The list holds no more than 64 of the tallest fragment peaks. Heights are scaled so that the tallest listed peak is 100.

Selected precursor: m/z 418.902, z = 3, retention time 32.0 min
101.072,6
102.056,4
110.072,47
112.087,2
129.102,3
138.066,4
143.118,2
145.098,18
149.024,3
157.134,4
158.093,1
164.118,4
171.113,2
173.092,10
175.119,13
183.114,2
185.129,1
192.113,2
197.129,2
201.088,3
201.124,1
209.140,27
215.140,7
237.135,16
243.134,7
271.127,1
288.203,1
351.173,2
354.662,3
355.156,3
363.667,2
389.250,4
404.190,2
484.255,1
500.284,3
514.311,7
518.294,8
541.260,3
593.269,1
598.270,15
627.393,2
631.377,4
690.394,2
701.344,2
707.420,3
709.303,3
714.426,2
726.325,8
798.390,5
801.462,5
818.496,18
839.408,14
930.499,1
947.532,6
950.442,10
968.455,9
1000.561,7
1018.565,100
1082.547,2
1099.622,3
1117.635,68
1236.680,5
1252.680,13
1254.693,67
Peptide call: HVAESSLSRLR
Reliability: 99%
Could also be: nothing close
Monoisotopic mass: 1253.6840 Da
Share of listed intensity explained: 68%
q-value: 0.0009
Species: Homo sapiens
Observed mass: 1253.684 Da
Stretches of unproven order: S5-R9
Peaks accounted for:
102.056 immonium E
110.072 immonium H
112.087 immonium R-NH3
143.118 internal-VA-CO
158.093 y1-NH3
171.113 internal-VA
175.119 y1
183.114 internal-SL-H2O
201.088 internal-AE
201.124 internal-SL
209.140 a2
237.135 b2
288.203 y2
484.255 b9++
514.311 y4-NH3
593.269 b6-H2O
627.393 y5-NH3
714.426 y6-NH3
801.462 y7-NH3
818.496 y7
930.499 y8-NH3
947.532 y8
1000.561 y9-H2O
1018.565 y9
1099.622 y10-H2O
1117.635 y10
1254.693 precursor
Likely co-fragmented peptide: TAIELQGHNDR (3+), giving b2 173.092, y3 404.190, y5 598.270, y6 726.325, y8 968.455

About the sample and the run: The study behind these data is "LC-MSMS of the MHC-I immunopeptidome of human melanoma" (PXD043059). This sample is of Homo sapiens origin. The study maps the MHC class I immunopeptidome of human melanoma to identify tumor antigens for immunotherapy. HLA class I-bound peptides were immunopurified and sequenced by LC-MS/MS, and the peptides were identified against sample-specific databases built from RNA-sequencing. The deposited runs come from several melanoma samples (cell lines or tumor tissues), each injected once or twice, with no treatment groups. No protease was added before measurement. The peptides were measured on orbitrap.